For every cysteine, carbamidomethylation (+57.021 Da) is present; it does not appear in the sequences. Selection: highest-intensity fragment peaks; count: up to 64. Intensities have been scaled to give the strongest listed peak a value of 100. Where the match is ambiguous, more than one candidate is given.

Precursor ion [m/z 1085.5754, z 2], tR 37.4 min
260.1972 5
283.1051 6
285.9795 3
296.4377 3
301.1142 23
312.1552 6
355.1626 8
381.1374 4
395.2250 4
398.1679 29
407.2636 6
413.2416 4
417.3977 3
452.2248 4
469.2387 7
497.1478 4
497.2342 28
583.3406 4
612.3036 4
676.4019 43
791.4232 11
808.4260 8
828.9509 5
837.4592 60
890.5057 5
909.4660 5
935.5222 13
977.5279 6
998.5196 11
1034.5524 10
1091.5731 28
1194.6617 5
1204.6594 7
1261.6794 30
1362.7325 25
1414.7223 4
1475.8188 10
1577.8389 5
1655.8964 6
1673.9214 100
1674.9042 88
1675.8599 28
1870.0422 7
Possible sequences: {"NADPVPTLTGLGGSVDPTAFLK": "99%"}
Mods: none
Precursor error: +2.1 ppm
Intensity explained: 73%
Bond coverage: 15 of 21
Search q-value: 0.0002
From protein: DUF676 domain-containing protein (MXAN_6207, Q1CZ35)
Protein positions: 267-288
Organism: Myxococcus xanthus
Observed mass: 2169.136 Da
Order not fixed by the main ion series: N1-D3, P6-T7, P17-A19, L21-K22
Marked peaks: y17 1673.9214, y17(2+) 837.4592, y6 676.4019, y13 1261.6794, b4 398.1679, y11 1091.5731, b5 497.2342, y14 1362.7325, b3 301.1142, y19(2+) 935.5222, y7 791.4232, y15 1475.8188, y10 1034.5524, b8 808.4260, y19 1870.0422, a5 469.2387, y12 1204.6594, y3 407.2636, internal DPV 312.1552, y17-H2O 1655.8964, b3-H2O 283.1051, y9 977.5279, y2 260.1972, y8 890.5057, y17-NH3(2+) 828.9509, b9 909.4660, b4-NH3 381.1374, internal PTLT 413.2416

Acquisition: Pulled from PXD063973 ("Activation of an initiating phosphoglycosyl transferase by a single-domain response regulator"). The sample derives from Myxococcus xanthus DK 1622. Recorded for this sample: strain: DK1622 background; material: cells. Protease used: trypsin. Fragmentation: HCD; instrument: Orbitrap Exploris 480.